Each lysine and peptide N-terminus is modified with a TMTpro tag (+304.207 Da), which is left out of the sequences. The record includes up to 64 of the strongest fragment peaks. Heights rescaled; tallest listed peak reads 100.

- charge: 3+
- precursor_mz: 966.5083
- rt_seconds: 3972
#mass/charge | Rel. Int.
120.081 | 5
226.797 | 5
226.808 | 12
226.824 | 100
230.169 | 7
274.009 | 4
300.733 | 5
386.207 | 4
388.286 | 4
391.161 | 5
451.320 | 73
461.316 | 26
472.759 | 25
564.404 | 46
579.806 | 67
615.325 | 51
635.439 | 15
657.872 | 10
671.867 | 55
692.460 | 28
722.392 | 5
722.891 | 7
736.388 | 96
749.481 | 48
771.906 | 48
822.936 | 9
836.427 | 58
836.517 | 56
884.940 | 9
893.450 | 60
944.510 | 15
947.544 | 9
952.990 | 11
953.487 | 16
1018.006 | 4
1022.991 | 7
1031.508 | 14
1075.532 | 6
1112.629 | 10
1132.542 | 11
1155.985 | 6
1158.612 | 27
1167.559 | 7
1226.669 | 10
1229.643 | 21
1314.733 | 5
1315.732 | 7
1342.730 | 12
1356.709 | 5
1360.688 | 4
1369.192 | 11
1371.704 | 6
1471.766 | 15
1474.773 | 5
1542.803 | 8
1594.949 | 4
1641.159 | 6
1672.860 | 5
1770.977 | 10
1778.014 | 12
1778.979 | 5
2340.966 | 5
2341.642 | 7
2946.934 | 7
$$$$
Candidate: RPPSSDVDAIEAENFESGGALK, probability 99%
Mods: only the fixed ones
Elemental formula: C113[13C]14H203N29[15N]4O43
Calculated monoisotopic mass: 2896.5064 Da
Mass error: -1.1 ppm
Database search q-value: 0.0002
What each peak is:
y1 451.320
y2 564.404
y3 635.439
y4 692.460
y5 749.481
y6 836.517
y8 1112.629
y9 1226.669
b1 461.316
b6 944.510
b6^2+ 472.759
b8 1158.612
b8^2+ 579.806
b9 1229.643
b9^2+ 615.325
b10 1342.730
b10^2+ 671.867
b11 1471.766
b11^2+ 736.388
b12 1542.803
b12^2+ 771.906
b13^2+ 836.427
b14^2+ 893.450
b16^2+ 1031.508
b20^2+ 1167.559
y7-18 947.544
b14-17^2+ 884.940
b16-17^2+ 1022.991
a10 1314.733
int(ENF) 391.161
imm. F 120.081
a10 isotope 1315.732

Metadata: The enzyme used for digestion was trypsin. Acquisition instrument: Orbitrap Fusion Lumos.